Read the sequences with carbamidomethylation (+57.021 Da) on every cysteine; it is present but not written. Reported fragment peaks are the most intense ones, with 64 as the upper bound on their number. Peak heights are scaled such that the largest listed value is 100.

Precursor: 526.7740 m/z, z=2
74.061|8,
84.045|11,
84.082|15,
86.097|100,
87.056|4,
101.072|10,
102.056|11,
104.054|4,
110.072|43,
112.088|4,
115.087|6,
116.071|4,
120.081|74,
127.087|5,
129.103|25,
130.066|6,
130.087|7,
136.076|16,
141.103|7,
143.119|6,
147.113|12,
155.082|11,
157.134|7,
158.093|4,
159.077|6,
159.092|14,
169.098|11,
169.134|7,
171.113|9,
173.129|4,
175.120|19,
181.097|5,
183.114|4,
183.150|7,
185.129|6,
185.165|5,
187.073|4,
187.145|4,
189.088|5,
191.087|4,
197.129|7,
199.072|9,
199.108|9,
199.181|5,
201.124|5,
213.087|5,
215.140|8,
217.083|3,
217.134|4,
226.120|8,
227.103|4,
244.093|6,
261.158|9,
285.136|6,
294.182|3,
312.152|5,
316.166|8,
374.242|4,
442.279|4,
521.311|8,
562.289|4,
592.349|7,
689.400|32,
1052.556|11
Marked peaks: y1 +K = 147.11 | y2 +N = 261.16 | y3 +L = 374.24 | y4 +F = 521.31 | y5 +A = 592.35 | y6 +P = 689.40 | b2 +ES = 217.08 | y1-H2O = 129.10 | y1-NH3 = 130.09 | b2-H2O = 199.07 | a1 = 102.06 | a2 = 189.09 | int. PA-CO = 141.10 | int. PA = 169.10 | int. FPA = 316.17 | Imm-E-H2O = 84.05 | Imm-K-NH3 = 84.08 | Imm-L/I = 86.10 | Imm-N = 87.06 | Imm-F = 120.08
Proposed peptide: ESFPAFLNK (prob. 99%)
Modifications: none | Chemical formula: C50H73N11O14 | Backbone bonds with an ion: 7 of 8 | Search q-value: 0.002 | Protein: PTS system glucose-specific EIICB component (ptsG1, A0ABY3ZAT6) | Position in protein: 55-63 | Protein's organism: Streptomyces rimosus | Observed mass: 1051.533 Da

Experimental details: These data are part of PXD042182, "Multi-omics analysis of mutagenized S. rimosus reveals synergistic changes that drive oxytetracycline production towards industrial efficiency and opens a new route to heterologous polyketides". The sample comes from Streptomyces rimosus subsp. rimosus. Sample conditions: material: cells. Peptides were produced with trypsin as the protease. The experiment used Q Exactive HF as its mass spectrometer. The peak lists were processed by MaxQuant, which moves fragments of known charge to their 1+ m/z.